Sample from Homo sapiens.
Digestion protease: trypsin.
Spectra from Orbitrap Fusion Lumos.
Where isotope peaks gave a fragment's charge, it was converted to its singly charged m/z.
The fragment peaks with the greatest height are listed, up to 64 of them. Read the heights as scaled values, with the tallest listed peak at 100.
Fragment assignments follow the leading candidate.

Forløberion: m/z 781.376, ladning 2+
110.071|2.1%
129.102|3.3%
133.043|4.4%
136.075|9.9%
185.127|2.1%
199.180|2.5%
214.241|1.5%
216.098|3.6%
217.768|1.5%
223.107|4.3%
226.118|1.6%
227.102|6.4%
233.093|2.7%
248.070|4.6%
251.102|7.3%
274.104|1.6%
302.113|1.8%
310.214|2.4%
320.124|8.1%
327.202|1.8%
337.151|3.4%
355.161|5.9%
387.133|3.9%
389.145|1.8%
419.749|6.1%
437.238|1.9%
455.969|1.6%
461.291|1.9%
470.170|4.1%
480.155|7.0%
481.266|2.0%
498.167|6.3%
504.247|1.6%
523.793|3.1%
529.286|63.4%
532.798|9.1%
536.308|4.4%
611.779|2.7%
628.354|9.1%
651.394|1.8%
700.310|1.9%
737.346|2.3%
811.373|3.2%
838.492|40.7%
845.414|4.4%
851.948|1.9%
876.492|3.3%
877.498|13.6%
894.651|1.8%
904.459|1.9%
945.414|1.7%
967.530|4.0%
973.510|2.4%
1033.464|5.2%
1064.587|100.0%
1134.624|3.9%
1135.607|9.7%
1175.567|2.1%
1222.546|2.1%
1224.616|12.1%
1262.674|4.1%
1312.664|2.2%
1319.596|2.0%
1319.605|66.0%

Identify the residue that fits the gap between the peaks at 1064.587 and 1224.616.
The match is cysteine (C) with carbamidomethylation: gap 160.029, residue mass 160.031.

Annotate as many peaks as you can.
y5 529.286; y6 628.354; y8 838.492; y8++ 419.749; y9 967.530; y10 1064.587; y10++ 532.798; y11 1224.616; b2 251.102; b4 498.167; b9 1033.464; y10-H2O++ 523.793; b2-H2O 233.093; b3-H2O 320.124; b4-H2O 480.155; a2 223.107; a4 470.170; internal PE 227.102; internal SC[Carbamidomethyl] 248.070; internal PIV 310.214; internal C[Carbamidomethyl]PE 387.133; internal PEPI 437.238; internal PEPIV 536.308; imm. C(cam) 133.043; imm. Y 136.075

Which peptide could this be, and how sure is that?
YSSC[Carbamidomethyl]PEPIVPGGYK[Label:13C(6)15N(2)] (very high, 99%)

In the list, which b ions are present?
b2, b4 and b9.

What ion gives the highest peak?
The ion at m/z 1064.587 is y10, corresponding to the last 10 residues (PEPIVPGGYK), charge 1+.

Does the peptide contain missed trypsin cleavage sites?
No.